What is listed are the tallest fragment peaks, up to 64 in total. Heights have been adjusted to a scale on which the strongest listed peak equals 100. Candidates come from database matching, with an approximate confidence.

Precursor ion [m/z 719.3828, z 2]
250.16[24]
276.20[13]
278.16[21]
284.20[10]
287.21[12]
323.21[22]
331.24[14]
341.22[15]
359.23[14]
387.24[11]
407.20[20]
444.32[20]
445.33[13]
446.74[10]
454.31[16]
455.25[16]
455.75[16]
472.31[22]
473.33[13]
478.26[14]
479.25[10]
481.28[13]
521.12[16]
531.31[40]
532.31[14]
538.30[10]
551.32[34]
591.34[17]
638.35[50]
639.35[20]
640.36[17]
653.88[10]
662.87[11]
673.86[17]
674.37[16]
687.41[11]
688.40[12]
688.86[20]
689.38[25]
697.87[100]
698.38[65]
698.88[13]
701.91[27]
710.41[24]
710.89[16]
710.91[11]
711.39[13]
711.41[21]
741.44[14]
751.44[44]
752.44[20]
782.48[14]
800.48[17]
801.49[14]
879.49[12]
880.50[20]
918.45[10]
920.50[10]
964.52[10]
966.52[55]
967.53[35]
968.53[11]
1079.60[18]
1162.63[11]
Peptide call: IGSTLSQLSFQEK (prob. 99%)
Formula: C63H104N16O22
Calculated mass: 1436.7511 Da
Mass error: -0.0 ppm
Cleavages seen: 8 of 12
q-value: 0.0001
Source protein: Protein kinase-like protein SCY1 (SCY1, P53009)
Location: 401-413
Organism: Saccharomyces cerevisiae
Precursor neutral mass: 1436.751 Da
Peaks accounted for:
250.16[24] ?
276.20[13] y2
278.16[21] ?
284.20[10] ?
287.21[12] ?
323.21[22] ?
331.24[14] a4
341.22[15] b4-18
359.23[14] b4
387.24[11] y3-17
407.20[20] ?
444.32[20] a5
445.33[13] ?
446.74[10] ?
454.31[16] b5-18
455.25[16] ?
455.75[16] ?
472.31[22] b5
473.33[13] ?
478.26[14] ?
479.25[10] ?
481.28[13] ?
521.12[16] ?
531.31[40] y9-18^2+ or a6
532.31[14] ?
538.30[10] ?
551.32[34] y4
591.34[17] ?
638.35[50] y5
639.35[20] y5 isotope
640.36[17] ?
653.88[10] ?
662.87[11] y12^2+
673.86[17] ?
674.37[16] ?
687.41[11] b7
688.40[12] ?
688.86[20] ?
689.38[25] ?
697.87[100] ?
698.38[65] ?
698.88[13] ?
701.91[27] ?
710.41[24] prec-18^2+
710.89[16] ?
710.91[11] ?
711.39[13] ?
711.41[21] ?
741.44[14] ?
751.44[44] y6
752.44[20] y6 isotope
782.48[14] b8-18
800.48[17] b8
801.49[14] ?
879.49[12] y7
880.50[20] ?
918.45[10] ?
920.50[10] ?
964.52[10] ?
966.52[55] y8
967.53[35] y8 isotope
968.53[11] ?
1079.60[18] y9
1162.63[11] b11

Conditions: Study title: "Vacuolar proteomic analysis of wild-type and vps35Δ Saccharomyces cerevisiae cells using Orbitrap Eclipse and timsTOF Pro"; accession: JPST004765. This sample is of Saccharomyces cerevisiae origin. The sample: strain: BY4741; material: isolated vacuoles; genotype: vps35 deletion; time: stationary phase. Digestion: trypsin. Fragment masses are of low resolution, good to about 0.5 m/z.